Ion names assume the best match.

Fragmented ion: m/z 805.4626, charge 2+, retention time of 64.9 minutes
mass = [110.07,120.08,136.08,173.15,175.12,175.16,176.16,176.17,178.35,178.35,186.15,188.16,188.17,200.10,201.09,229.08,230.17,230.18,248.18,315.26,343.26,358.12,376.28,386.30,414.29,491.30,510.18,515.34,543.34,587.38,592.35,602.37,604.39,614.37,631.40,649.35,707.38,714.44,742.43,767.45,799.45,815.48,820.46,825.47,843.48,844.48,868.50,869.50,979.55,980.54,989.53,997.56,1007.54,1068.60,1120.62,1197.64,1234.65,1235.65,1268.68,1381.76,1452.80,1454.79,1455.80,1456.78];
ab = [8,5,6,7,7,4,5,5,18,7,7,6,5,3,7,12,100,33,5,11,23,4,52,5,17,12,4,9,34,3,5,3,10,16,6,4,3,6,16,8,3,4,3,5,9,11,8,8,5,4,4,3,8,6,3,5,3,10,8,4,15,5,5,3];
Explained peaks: y1 376.28 | y2 491.30 | y3 604.39 | y4 767.45 | y5 868.50 | b1 343.26 | b2 414.29 | b3 543.34 | b4 614.37 | b5 742.43 | b6 843.48 | b9 1234.65 | b6-H2O 825.47 | a1 315.26 | a2 386.30 | a3 515.34 | a5 714.44 | a6 815.48 | imm. Y 136.08 | intact tag 230.17 | y5+i 869.50
Leading candidate: (tmt)-LAEAQTYLDK(tmt)
Match confidence: very strong, 99%
Could also be: none found
PTMs: a TMT 6/10/11-plex tag on the N-terminus and a TMT 6/10/11-plex tag on K10; Monoisotopic mass: 1608.9129 Da; Backbone bonds with an ion: 9 of 9; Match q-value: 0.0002; Order not fixed by the main ion series: none

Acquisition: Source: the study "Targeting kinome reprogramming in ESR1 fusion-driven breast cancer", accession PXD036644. The study covers Homo sapiens and Mus musculus. Sample details: material: patient-derived xenograft tumor; clinical group: ER-positive breast cancer; fraction: 04. Enzyme: trypsin. Mass spectrometer LTQ Orbitrap, fragmentation HCD.